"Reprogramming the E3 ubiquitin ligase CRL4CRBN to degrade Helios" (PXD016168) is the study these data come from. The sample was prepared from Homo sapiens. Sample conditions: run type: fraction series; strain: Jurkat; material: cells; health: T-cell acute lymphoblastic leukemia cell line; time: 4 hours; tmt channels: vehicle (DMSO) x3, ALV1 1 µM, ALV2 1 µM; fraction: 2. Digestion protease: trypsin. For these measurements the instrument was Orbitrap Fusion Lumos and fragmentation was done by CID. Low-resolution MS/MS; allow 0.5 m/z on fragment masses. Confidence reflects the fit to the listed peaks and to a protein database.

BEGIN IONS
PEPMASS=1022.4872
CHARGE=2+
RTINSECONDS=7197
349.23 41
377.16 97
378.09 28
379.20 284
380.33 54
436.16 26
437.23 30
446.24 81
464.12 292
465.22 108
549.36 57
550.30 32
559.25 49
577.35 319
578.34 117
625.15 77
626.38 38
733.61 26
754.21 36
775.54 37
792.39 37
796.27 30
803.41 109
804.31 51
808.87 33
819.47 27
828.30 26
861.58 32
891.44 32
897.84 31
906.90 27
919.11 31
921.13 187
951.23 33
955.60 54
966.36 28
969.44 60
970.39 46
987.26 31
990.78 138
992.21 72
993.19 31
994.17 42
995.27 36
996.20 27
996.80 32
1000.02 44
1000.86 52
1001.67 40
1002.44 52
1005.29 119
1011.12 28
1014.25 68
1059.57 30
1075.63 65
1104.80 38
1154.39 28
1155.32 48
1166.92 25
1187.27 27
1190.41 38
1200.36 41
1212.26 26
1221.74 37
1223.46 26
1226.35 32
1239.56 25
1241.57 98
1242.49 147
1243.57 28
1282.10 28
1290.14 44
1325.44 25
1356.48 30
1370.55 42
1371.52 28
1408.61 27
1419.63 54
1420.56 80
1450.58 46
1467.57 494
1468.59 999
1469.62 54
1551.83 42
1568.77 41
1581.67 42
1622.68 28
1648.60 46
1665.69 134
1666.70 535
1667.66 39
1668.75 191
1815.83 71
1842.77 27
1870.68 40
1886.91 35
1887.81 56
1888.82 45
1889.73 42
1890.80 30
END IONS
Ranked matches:
- [TMT6plex]-FSIPESGQGGTEMDGFR 99%
Backbone bonds with an ion: 10 of 16; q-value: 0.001; From protein: Receptor-interacting serine/threonine-protein kinase 3 (RIPK3, Q9Y572); Residues: 315-331; Order taken from the database: G7-Q8, G9-T11, M13-D14, G15-R17
Labelled peaks:
y3 +GFR: 379.20
y5 +MD: 625.15
y6 +E: 754.21
y9 +GGT: 969.44
y11 +GQ: 1154.39
y12 +S: 1241.57
y13 +E: 1370.55
y14 +P: 1467.57
b1 +[TMT6plex]-F: 377.16
b2 +S: 464.12
b3 +I: 577.35
b5 +PE: 803.41
b8 +SGQ: 1075.63
b12: 1419.63
b14 +MD: 1665.69
y12-H2O: 1223.46
y14-NH3: 1450.58
b2-H2O: 446.24
b3-H2O: 559.25
a1: 349.23
a2: 436.16
a3: 549.36
b1 iso1: 378.09
y3 iso1: 380.33
b2 iso1: 465.22
b3 iso1: 578.34
b5 iso1: 804.31
y9 iso1: 970.39
y13 iso1: 1371.52